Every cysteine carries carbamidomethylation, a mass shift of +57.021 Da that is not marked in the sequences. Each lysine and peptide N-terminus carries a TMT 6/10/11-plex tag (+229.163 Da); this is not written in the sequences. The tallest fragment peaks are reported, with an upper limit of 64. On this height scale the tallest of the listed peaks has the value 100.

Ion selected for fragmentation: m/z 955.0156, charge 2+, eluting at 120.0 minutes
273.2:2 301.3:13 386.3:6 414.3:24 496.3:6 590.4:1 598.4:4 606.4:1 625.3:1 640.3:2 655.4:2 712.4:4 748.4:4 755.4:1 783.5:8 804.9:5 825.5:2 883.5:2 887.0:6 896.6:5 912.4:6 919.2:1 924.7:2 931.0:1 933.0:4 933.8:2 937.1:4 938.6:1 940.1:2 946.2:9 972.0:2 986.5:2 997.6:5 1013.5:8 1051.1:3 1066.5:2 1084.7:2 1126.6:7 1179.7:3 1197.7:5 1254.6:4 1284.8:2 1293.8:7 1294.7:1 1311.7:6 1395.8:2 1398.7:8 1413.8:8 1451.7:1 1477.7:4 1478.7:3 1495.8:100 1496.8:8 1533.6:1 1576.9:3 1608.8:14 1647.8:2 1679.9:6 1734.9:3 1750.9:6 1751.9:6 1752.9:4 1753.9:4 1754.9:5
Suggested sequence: ALPSGQLTSLSEYASR
Confidence in the match: firm, 99%
Elemental formula: C80[13C]4H138N21[15N]O28; Bonds covered: 15 of 15; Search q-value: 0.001; Organism: Homo sapiens; Observed mass: 1908.017 Da; Specificity: one end was not made by the enzyme; Order not shown by the fragments: none
Peaks accounted for: {"a1": 273.2, "b1": 301.3, "a2": 386.3, "b2": 414.3, "y4": 496.3, "b4": 598.4, "y5": 625.3, "b5": 655.4, "y6": 712.4, "y14++": 748.4, "b6": 783.5, "y15++": 804.9, "y7": 825.5, "b7": 896.6, "y8": 912.4, "precursor-H2O++": 946.2, "b8": 997.6, "y9": 1013.5, "b9-H2O": 1066.5, "b9": 1084.7, "y10": 1126.6, "b10-H2O": 1179.7, "b10": 1197.7, "y11": 1254.6, "b11": 1284.8, "y12-H2O": 1293.8, "y12": 1311.7, "y13": 1398.7, "b12": 1413.8, "y14-H2O": 1477.7, "y14": 1495.8, "y14 M+1": 1496.8, "b13": 1576.9, "y15": 1608.8, "b14": 1647.8, "b15": 1734.9}

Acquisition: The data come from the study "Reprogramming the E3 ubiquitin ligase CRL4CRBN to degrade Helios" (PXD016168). This one is from Homo sapiens. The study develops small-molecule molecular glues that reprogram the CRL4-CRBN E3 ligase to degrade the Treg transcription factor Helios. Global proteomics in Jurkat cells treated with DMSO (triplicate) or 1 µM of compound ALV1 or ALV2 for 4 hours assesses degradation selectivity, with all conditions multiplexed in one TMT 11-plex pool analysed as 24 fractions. The sample: run type: fraction series; strain: Jurkat; material: cells; health: T-cell acute lymphoblastic leukemia cell line; time: 4 hours; tmt channels: vehicle (DMSO) x3, ALV1 1 µM, ALV2 1 µM; fraction: 9. Digest: trypsin. The instrument in this experiment was Orbitrap Fusion Lumos; ions were fragmented by CID. The fragment scans are low resolution (about ±0.5 m/z).